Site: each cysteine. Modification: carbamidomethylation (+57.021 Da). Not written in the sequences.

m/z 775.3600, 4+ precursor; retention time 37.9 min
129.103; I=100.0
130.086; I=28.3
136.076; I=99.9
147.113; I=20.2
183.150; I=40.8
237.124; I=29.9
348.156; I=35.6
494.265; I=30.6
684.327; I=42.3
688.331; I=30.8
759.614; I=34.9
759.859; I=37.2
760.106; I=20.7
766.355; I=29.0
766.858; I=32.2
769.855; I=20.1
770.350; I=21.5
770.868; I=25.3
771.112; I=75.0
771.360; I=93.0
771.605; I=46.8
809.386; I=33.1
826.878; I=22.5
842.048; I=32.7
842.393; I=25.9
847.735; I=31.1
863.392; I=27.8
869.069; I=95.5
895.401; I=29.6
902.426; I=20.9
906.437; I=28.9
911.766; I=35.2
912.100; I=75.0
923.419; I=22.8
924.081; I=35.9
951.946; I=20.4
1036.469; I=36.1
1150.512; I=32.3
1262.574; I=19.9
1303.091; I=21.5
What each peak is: 147.113: y1, 688.331: y6, 1036.469: y9, 1150.512: y10, 769.855: y14++, 826.878: y15++, 895.401: y16++, 951.946: y17++, 1303.091: y23++, 869.069: y23+++, 923.419: y24+++, 494.265: b4, 809.386: b14++, 906.437: b16++, 129.103: y1-H2O, 130.086: y1-NH3, 770.868: prec-H2O++++, 771.112: prec-NH3++++, 136.076: imm. Y, 770.350: y14++ isotope, 771.360: prec-NH3++++ isotope, 771.605: prec-NH3++++ 2nd isotope
First choice: KTTYPIDETM[Oxidation]IHNGPPHNSNFGYSYAK - 0.90
Mods: oxidation on M10
Chemical formula: C138H200N36O44S
Monoisotopic mass: 3097.4240 Da
Error: -4.2 ppm
Bonds covered: 12 of 26
Protein match: GDP-L-fucose synthase (GFUS, Q13630)
Residues: 121-147
Protein's organism: Homo sapiens
Measured neutral mass: 3097.411 Da
Stretches of unproven order: K1-T3, P5-M10, S19-F21, G22-A26

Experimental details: Sample from Homo sapiens. Fragmentation mode: HCD.